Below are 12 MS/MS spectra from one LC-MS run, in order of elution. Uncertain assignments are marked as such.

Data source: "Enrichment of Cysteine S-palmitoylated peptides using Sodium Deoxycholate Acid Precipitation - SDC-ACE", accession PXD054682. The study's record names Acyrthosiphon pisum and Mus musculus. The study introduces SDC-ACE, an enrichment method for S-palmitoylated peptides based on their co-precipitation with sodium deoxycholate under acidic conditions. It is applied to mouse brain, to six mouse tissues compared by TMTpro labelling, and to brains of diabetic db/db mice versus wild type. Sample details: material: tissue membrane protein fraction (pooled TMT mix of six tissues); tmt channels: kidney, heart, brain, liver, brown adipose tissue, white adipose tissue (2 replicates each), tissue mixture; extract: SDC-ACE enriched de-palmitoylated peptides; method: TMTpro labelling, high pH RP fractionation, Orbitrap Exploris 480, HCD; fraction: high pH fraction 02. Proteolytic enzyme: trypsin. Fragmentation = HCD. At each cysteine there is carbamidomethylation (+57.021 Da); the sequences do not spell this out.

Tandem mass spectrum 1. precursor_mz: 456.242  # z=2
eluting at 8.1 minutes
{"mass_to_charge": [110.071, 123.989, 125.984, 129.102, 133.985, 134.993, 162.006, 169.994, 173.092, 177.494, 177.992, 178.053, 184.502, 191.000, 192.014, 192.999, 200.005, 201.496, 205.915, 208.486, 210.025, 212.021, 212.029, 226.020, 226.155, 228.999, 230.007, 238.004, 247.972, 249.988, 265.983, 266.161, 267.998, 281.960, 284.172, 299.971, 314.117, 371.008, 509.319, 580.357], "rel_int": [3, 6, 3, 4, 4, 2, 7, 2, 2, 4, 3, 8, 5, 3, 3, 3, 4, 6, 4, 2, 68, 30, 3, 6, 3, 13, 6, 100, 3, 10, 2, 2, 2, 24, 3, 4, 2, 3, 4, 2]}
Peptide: EAMAPKHK
Reliability: good, 90%
Competing matches: -
Calculated mass: 910.4695 Da
Cleavages seen: 3 of 7
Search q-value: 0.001
Measured neutral mass: 910.469 Da
Peak assignments: 509.319 (y4); 129.102 (y1-H2O); 284.172 (y2); 110.071 (immonium H); 173.092 (a2); 266.161 (y2-H2O); 580.357 (y5); 314.117 (b3-H2O)

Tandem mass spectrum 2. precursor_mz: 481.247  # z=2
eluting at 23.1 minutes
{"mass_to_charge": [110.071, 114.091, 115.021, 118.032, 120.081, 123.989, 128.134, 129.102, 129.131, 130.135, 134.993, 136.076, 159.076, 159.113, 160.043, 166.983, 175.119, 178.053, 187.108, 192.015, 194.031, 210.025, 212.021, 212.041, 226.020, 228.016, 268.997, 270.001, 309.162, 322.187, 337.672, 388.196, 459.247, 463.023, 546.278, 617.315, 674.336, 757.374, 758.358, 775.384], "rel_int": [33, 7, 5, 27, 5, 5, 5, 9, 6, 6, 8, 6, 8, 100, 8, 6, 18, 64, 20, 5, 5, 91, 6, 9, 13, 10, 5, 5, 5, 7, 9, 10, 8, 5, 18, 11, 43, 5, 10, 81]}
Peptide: SVTGASHFR
Reliability: firm, 99%
Competing matches: -
Calculated mass: 960.4777 Da
Cleavages seen: 7 of 8
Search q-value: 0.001
Measured neutral mass: 960.479 Da
Peak assignments: 159.113 (a2); 775.384 (y7); 674.336 (y6); 110.071 (immonium H); 187.108 (b2); 546.278 (y4); 175.119 (y1); 617.315 (y5); 758.358 (y7-NH3); 388.196 (y7++); 337.672 (y6++); 159.076 (internal TG); 459.247 (y3); 322.187 (y2); 757.374 (y7-H2O); 309.162 (y5++); 120.081 (immonium F)

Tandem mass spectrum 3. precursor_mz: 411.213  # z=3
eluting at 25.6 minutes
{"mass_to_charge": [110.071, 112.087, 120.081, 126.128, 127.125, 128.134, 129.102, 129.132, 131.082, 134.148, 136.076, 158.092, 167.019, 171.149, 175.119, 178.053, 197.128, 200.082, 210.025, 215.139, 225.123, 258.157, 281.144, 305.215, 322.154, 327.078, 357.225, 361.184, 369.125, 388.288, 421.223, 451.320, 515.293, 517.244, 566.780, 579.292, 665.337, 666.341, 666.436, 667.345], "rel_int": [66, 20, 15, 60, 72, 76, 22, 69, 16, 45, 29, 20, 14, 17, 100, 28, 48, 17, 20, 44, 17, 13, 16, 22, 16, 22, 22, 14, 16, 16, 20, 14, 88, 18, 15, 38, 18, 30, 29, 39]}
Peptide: VVCRLQDEGR
Reliability: good, 90%
Competing matches: -
Calculated mass: 1230.6139 Da
Cleavages seen: 4 of 9
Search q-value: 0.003
Measured neutral mass: 1230.617 Da
Peak assignments: 175.119 (y1); 158.092 (y1-NH3); 112.087 (immonium R-NH3); 517.244 (y8++); 171.149 (a2); 566.780 (y9++); 361.184 (y3)

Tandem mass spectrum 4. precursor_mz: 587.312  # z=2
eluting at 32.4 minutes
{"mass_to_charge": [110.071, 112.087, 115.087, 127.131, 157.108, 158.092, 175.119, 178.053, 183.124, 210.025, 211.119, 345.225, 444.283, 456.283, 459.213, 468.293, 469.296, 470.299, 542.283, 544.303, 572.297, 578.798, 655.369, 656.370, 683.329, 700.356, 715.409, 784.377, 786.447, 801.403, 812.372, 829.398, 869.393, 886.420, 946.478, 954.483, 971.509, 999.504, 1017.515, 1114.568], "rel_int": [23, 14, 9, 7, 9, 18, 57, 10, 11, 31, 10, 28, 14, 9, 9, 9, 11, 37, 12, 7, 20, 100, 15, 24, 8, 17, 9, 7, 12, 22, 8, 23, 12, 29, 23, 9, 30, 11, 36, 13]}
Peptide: RACALQEGLR
Reliability: firm, 99%
Competing matches: -
Calculated mass: 1172.6084 Da
Cleavages seen: 9 of 9
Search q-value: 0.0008
Measured neutral mass: 1172.609 Da
Peak assignments: 578.798 (prec-NH3++); 175.119 (y1); 1017.515 (y9); 971.509 (a9); 886.420 (b8); 345.225 (y3); 946.478 (y8); 829.398 (b7); 801.403 (a7); 572.297 (b5); 158.092 (y1-NH3); 700.356 (b6); 112.087 (immonium R-NH3); 786.447 (y7); 869.393 (b8-NH3); 999.504 (b9); 211.119 (b2-NH3); 715.409 (y6); 157.108 (y1-H2O); 459.213 (b4); 812.372 (b7-NH3); 683.329 (b6-NH3); 544.303 (a5)

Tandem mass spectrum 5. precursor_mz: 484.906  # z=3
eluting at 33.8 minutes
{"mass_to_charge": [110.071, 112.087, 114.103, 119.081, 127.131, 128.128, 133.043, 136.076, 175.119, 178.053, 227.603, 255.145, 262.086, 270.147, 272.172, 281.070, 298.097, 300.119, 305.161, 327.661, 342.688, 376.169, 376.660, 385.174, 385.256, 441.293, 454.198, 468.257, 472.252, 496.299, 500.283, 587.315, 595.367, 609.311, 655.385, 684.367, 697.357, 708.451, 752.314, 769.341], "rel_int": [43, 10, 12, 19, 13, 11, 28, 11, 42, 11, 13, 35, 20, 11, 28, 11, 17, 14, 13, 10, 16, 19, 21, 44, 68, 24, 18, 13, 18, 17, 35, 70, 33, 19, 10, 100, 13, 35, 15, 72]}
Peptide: CHRLSDPSDLPR
Reliability: firm, 99%
Competing matches: -
Calculated mass: 1451.6939 Da
Cleavages seen: 9 of 11
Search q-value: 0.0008
Measured neutral mass: 1451.696 Da
Peak assignments: 684.367 (y6); 769.341 (b6); 587.315 (y5); 385.256 (y3); 385.174 (b6++); 110.071 (immonium H); 175.119 (y1); 255.145 (y2-NH3); 500.283 (y4); 272.172 (y2); 133.043 (a1); 376.660 (b6-NH3++); 376.169 (b6-H2O++); 454.198 (b3); 472.252 (internal RLSD); 298.097 (b2); 342.688 (y6++); 752.314 (b6-NH3); 300.119 (internal SDP); 227.603 (b3++); 112.087 (immonium R-NH3); 327.661 (b5++)

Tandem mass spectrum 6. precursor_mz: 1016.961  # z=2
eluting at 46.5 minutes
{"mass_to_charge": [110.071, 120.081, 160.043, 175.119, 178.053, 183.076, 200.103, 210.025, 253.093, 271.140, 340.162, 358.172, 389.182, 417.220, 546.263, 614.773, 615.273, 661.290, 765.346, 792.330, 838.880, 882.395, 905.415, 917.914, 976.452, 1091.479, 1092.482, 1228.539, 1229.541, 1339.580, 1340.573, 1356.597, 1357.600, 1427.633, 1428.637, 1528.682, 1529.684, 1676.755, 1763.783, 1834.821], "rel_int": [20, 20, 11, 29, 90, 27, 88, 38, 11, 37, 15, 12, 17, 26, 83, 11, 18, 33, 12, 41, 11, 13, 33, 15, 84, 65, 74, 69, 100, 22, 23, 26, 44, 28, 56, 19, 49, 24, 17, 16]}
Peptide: AQASFTAQHDALMDENQR
Reliability: firm, 99%
Competing matches: -
Calculated mass: 2031.9069 Da
Cleavages seen: 15 of 17
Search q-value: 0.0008
Measured neutral mass: 2031.907 Da
Peak assignments: 1229.541 (y10 isotope); 200.103 (b2); 976.452 (y8); 546.263 (y4); 1092.482 (y9 isotope); 1228.539 (y10); 1091.479 (y9); 792.330 (y6); 271.140 (b3); 905.415 (y7); 661.290 (y5); 175.119 (y1); 1427.633 (y12); 183.076 (b2-NH3); 417.220 (y3); 1356.597 (y11); 1340.573 (y11-NH3 isotope); 1339.580 (y11-NH3); 120.081 (immonium F); 110.071 (immonium H); 1528.682 (y13); 340.162 (b4-H2O); 358.172 (b4); 614.773 (y10++); 253.093 (internal HD)

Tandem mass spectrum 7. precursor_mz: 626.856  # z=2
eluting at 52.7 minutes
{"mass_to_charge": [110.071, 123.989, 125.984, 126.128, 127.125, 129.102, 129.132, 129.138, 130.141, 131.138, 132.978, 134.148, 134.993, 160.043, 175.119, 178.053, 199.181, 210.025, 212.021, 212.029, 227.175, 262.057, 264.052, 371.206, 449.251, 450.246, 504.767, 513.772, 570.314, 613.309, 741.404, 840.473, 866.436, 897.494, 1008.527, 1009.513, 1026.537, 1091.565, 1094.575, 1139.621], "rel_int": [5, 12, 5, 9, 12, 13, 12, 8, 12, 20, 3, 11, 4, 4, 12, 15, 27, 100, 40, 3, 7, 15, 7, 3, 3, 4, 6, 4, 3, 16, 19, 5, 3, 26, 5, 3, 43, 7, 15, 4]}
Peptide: LIEGVKYQFR
Reliability: firm, 99%
Competing matches: -
Calculated mass: 1251.6976 Da
Cleavages seen: 8 of 9
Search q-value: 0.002
Measured neutral mass: 1251.697 Da
Peak assignments: 1026.537 (y8); 199.181 (a2); 897.494 (y7); 741.404 (y5); 613.309 (y4); 175.119 (y1); 227.175 (b2); 504.767 (y8-H2O++); 840.473 (y6); 1008.527 (y8-H2O); 513.772 (y8++); 1139.621 (y9); 450.246 (y3); 570.314 (y9++); 1009.513 (y8-NH3); 371.206 (y5++); 449.251 (y7++)

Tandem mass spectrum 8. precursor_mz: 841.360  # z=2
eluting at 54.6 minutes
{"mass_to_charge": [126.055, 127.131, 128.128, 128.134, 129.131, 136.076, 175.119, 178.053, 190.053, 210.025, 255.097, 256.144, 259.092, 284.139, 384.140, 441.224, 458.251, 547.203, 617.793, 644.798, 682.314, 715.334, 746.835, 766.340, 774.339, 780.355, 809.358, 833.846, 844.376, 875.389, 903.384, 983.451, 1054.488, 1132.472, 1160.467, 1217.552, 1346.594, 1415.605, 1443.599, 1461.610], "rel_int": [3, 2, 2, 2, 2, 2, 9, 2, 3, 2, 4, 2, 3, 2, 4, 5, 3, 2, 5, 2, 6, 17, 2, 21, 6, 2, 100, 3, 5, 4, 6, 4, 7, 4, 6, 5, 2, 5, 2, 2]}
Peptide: [Acetyl]-M[Oxidation]EEYAREPCPWR
Reliability: firm, 99%
Competing matches: -
Calculated mass: 1680.7025 Da
Cleavages seen: 7 of 11
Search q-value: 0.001
Measured neutral mass: 1680.705 Da
Peak assignments: 809.358 (prec-CH4SO++); 715.334 (y5); 175.119 (y1); 1054.488 (y8-NH3); 774.339 (b6-CH4SO); 1160.467 (b9-CH4SO); 903.384 (b7-CH4SO); 682.314 (y10++); 1217.552 (y9-NH3); 617.793 (y9++); 441.224 (y3-NH3); 844.376 (y6); 983.451 (y7-NH3); 384.140 (b3-CH4SO); 255.097 (b2-CH4SO); 190.053 (b1); 458.251 (y3); 1443.599 (b11-CH4SO); 746.835 (y11++); 1346.594 (y10-NH3); 136.076 (immonium Y); 547.203 (b4-CH4SO)

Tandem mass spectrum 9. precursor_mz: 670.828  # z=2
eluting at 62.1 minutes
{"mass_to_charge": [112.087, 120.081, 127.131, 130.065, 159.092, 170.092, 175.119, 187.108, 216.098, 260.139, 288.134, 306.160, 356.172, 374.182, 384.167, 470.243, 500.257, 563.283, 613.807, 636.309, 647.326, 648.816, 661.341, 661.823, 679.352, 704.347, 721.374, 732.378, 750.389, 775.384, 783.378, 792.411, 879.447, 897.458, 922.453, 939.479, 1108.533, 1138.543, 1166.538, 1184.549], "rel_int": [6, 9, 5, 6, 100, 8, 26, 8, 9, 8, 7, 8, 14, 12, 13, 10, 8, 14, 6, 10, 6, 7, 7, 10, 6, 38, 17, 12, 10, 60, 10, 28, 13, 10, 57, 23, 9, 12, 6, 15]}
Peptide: GGTWFAGFGRER
Reliability: firm, 99%
Competing matches: -
Calculated mass: 1339.6422 Da
Cleavages seen: 6 of 11
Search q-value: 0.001
Measured neutral mass: 1339.641 Da
Peak assignments: 159.092 (immonium W); 775.384 (y7-NH3); 922.453 (y8-NH3); 704.347 (y6-NH3); 792.411 (y7); 175.119 (y1); 939.479 (y8); 721.374 (y6); 563.283 (y9++); 384.167 (b4-H2O); 1138.543 (a11); 661.823 (prec-H2O++); 470.243 (y8++); 120.081 (immonium F); 1108.533 (y9-NH3); 216.098 (b3); 260.139 (internal TW-CO); 500.257 (y4-NH3); 288.134 (internal TW); 647.326 (y5-NH3); 613.807 (y10++); 112.087 (immonium R-NH3); 1166.538 (b11)

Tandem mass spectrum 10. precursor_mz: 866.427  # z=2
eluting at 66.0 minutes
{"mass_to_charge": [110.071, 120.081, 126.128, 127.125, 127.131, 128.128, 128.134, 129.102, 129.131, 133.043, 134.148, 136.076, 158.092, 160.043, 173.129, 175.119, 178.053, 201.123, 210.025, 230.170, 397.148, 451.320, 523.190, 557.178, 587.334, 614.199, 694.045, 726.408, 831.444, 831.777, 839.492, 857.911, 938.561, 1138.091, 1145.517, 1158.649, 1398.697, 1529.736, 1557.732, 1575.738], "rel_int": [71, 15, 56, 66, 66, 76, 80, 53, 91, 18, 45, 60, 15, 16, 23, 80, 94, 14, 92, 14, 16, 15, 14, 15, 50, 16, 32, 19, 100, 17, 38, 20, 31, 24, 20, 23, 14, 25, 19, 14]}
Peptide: [Gln->pyro-Glu]-QNGNCGYVLRPAIMR
Reliability: good, 90%
Competing matches: -
Calculated mass: 1730.8345 Da
Cleavages seen: 5 of 14
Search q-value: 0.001
Measured neutral mass: 1730.839 Da
Peak assignments: 175.119 (y1); 136.076 (immonium Y); 587.334 (y5); 839.492 (y7-NH3); 938.561 (y8-NH3); 1529.736 (a14); 1158.649 (y10-NH3); 857.911 (prec-NH3++); 1145.517 (b10); 726.408 (y6-NH3); 1557.732 (b14); 133.043 (immonium C(cam)); 397.148 (b4); 614.199 (b6); 557.178 (b5); 158.092 (y1-NH3)

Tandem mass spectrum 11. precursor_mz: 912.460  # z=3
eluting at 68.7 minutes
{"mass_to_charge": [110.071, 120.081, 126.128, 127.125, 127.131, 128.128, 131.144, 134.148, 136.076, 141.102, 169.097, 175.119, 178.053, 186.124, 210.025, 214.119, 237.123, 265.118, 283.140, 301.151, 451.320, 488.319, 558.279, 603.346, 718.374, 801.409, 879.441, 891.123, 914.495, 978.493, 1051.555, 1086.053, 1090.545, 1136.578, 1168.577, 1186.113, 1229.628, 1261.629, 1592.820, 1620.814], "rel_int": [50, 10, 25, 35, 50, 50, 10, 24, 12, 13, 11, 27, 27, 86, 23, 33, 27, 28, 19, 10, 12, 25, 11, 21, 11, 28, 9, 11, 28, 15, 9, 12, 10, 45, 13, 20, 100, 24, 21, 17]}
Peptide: NVSVTAYRPLGGSGGGFHLM[Oxidation]DDTVIR
Reliability: good, 90%
Competing matches: -
Calculated mass: 2734.3497 Da
Cleavages seen: 9 of 25
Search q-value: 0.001
Measured neutral mass: 2734.358 Da
Peak assignments: 1229.628 (y24-CH4SO++); 186.124 (a2); 110.071 (immonium H); 1136.578 (y22-CH4SO++); 214.119 (b2); 914.495 (y8-CH4SO); 801.409 (y7-CH4SO); 175.119 (y1); 488.319 (y4); 1261.629 (y24++); 603.346 (y5); 1592.820 (a17); 283.140 (b3-H2O); 1620.814 (b17); 978.493 (y8); 1168.577 (y22++); 136.076 (immonium Y); 558.279 (y9++); 891.123 (prec-CH4SO+++); 718.374 (y6); 120.081 (immonium F); 301.151 (b3); 1051.555 (y9-CH4SO); 879.441 (b18++)

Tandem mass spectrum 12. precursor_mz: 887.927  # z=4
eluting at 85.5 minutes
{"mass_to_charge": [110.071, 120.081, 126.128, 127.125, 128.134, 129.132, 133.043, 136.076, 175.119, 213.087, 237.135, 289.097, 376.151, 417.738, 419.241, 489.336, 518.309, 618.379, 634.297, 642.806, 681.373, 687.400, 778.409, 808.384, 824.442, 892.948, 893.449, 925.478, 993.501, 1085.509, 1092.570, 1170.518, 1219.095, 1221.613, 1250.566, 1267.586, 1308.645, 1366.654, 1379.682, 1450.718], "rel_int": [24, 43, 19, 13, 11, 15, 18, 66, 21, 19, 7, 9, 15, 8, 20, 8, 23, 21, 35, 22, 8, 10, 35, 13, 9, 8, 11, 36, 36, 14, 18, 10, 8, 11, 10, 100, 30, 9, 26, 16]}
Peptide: FGYSDSLELTPDYLYPALHVPPGCSTELNHR
Reliability: tentative, 60%
Competing matches: -
Measured neutral mass: 3547.679 Da
Peak assignments: 1267.586 (y11); 136.076 (immonium Y); 120.081 (immonium F); 634.297 (y11++); 110.071 (immonium H); 518.309 (internal PALHV); 175.119 (y1); 419.241 (internal PALH); 133.043 (immonium C(cam)); 376.151 (internal PDY); 893.449 (y16++ isotope); 1250.566 (y11-NH3); 1366.654 (y12); 892.948 (y16++)